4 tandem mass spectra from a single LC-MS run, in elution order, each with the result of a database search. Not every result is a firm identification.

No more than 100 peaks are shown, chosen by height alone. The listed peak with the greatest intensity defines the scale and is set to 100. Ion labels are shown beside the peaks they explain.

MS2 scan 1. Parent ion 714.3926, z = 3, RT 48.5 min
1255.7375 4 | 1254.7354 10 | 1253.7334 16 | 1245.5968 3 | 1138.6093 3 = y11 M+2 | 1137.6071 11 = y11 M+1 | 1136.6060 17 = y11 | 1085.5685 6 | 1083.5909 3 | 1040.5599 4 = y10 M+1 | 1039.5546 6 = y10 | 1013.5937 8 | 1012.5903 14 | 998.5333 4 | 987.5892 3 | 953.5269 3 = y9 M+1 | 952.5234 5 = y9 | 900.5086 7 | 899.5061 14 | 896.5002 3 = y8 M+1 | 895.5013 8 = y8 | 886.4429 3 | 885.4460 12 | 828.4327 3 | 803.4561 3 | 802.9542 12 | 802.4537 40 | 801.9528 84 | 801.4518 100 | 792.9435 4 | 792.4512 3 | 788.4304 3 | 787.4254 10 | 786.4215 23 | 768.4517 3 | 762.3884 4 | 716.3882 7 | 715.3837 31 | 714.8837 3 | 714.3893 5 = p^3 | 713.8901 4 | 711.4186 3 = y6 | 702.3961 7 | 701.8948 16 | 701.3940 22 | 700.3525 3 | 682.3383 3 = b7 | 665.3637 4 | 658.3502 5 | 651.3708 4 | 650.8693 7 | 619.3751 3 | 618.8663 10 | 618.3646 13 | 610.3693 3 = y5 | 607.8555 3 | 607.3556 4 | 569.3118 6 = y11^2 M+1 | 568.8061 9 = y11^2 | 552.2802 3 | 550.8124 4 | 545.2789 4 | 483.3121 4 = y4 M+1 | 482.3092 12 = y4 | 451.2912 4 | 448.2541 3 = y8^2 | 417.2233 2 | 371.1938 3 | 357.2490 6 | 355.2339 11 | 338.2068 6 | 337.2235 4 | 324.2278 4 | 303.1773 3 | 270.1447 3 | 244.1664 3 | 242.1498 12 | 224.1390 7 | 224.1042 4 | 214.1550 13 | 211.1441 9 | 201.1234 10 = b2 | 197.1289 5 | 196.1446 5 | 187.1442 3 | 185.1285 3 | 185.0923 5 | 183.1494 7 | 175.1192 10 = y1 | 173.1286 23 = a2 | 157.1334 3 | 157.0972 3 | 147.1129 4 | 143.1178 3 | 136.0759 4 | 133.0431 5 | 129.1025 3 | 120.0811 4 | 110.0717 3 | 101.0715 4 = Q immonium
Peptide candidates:
* LSPS(+27.99)PTAPILPSGPSTQPPLR, possible
* (+27.99)-LSPSPTAPILPSGPSTQPPLR, unlikely
* LSPSPT(+27.99)APILPSGPSTQPPLR, unlikely

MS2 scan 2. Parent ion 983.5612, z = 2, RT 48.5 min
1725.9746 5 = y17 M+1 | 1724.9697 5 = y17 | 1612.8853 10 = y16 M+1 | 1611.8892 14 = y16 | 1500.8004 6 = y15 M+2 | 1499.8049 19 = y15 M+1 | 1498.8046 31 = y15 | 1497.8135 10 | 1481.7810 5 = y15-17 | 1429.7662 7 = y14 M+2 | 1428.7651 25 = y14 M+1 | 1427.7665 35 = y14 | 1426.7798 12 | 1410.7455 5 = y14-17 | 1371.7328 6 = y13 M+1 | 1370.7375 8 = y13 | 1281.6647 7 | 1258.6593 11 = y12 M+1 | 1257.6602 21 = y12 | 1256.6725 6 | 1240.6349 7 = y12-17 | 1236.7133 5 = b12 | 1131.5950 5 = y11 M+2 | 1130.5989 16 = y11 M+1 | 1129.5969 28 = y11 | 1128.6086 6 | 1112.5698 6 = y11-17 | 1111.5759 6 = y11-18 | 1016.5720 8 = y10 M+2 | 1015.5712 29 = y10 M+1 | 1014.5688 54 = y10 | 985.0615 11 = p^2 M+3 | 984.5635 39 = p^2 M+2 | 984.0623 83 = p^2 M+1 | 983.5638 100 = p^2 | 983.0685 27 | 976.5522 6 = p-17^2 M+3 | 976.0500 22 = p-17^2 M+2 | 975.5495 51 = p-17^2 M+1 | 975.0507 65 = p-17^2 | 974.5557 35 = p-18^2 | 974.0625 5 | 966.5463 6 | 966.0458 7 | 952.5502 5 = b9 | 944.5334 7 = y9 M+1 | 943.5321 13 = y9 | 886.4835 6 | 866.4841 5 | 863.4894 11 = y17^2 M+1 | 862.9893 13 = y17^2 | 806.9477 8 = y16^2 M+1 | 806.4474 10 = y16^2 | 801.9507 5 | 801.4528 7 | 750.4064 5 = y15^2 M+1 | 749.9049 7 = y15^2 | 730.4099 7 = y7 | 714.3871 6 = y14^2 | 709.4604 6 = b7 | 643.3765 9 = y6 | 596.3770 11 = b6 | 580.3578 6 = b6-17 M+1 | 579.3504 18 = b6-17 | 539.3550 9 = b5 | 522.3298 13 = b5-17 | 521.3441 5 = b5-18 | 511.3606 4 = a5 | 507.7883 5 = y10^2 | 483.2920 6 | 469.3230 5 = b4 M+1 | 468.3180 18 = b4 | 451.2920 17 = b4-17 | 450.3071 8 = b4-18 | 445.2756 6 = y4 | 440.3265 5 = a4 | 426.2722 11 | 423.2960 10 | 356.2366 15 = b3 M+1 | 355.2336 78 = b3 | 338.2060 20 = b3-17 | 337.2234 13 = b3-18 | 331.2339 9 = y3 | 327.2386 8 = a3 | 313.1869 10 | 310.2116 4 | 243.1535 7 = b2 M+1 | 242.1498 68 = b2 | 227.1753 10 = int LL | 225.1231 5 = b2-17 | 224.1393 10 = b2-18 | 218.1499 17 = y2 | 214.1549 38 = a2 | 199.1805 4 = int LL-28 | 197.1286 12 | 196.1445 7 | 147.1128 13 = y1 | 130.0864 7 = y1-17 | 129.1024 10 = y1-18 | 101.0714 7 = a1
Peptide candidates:
* QLLLAGLQN(+0.98)AGRSPTNLAK, confident
Elemental formula: C85H148N26O27
Precursor mass error: +3.6 ppm
Matched intensity: 89%
Order not fixed by the main ion series: Q1-L2, G11-R12, P14-T15

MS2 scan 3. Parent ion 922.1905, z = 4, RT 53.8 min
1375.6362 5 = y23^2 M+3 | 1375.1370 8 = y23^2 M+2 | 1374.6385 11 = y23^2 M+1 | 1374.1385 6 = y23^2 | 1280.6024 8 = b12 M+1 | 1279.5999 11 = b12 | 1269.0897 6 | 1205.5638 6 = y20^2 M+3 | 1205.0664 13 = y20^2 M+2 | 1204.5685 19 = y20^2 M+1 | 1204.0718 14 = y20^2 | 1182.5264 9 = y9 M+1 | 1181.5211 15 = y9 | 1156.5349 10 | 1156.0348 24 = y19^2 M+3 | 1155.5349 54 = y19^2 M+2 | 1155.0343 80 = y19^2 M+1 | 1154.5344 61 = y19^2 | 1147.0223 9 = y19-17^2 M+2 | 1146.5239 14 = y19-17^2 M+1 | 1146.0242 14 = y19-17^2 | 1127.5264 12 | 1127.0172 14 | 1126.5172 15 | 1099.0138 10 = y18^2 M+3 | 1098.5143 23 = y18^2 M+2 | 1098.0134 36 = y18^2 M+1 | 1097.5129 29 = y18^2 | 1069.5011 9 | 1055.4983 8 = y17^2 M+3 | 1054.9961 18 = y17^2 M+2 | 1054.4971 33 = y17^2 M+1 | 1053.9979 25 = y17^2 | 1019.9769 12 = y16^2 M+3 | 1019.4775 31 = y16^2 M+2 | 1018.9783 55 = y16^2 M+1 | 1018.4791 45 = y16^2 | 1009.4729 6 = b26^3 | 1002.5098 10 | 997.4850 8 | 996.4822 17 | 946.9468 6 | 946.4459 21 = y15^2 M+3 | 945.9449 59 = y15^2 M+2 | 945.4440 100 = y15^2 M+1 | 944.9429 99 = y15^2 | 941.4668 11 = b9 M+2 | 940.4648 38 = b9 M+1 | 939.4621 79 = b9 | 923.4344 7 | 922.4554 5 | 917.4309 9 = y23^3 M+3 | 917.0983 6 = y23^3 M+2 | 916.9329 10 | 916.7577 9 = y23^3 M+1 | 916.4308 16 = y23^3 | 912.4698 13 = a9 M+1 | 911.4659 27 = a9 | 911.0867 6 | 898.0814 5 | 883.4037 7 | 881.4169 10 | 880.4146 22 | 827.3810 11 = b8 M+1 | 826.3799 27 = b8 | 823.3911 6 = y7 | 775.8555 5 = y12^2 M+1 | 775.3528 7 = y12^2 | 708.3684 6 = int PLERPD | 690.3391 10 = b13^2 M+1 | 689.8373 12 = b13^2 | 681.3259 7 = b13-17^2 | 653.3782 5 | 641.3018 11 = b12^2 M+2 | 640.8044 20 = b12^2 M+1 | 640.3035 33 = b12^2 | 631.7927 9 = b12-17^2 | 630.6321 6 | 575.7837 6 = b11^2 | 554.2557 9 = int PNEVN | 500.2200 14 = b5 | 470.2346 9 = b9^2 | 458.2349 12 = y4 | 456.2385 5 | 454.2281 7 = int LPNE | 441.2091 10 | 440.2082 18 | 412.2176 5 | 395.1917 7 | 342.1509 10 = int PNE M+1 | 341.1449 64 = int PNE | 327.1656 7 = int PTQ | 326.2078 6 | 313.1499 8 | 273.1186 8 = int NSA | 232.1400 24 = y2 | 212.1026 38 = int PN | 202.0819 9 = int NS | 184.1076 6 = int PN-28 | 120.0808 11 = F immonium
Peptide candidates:
* GNDGRPTQLPNEVNSAFPLERPDWD(+57.02)YTTPEGR, possible
* GNDGRPTQLPNEVNSAFPLERPD(+57.02)WDYTTPEGR, unlikely

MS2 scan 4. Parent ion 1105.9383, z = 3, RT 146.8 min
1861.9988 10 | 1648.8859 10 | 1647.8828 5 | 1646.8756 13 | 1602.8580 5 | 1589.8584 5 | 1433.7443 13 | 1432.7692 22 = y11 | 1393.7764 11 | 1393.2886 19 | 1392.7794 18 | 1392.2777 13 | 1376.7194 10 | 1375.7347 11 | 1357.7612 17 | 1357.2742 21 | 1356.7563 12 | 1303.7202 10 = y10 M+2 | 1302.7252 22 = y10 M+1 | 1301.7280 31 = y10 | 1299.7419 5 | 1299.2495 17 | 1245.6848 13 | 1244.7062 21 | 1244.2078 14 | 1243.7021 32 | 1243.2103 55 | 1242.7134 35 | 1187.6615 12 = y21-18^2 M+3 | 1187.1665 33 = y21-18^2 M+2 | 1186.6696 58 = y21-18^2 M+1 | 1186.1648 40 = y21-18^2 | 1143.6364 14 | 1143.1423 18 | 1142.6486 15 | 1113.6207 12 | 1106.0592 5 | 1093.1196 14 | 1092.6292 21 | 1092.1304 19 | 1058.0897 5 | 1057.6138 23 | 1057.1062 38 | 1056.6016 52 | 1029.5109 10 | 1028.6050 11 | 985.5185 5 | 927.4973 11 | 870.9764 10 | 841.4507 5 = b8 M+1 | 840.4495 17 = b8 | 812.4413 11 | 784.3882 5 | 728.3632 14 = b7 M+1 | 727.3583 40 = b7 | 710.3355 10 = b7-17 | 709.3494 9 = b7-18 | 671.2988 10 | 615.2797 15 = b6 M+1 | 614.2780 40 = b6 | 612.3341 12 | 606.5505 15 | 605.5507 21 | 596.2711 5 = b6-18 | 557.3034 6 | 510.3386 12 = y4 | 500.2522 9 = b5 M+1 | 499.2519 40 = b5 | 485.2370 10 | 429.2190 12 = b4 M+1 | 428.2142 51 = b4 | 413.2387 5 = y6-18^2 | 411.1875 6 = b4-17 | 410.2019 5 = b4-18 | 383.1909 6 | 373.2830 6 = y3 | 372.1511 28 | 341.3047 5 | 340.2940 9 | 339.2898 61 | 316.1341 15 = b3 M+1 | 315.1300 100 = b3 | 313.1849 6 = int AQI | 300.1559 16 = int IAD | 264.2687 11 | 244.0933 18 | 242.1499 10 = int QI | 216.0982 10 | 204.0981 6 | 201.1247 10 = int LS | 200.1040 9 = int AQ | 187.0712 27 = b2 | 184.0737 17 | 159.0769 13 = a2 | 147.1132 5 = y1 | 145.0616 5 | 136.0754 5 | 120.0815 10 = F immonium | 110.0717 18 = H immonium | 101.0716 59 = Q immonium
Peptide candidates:
* DAQIADILSTAGTVVTITIMPTFIFE(+57.02)HIIK, unlikely

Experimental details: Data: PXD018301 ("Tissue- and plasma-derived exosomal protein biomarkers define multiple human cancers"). Species in the dataset: Homo sapiens and Mus musculus. Conditions of this sample: strain: AsPC-1 (pancreatic cancer cell line); material: exosomes from cell culture supernatant; extract: sequential ultracentrifugation, tryptic digest. Enzymatic digestion was performed using trypsin. Fragmentation | HCD.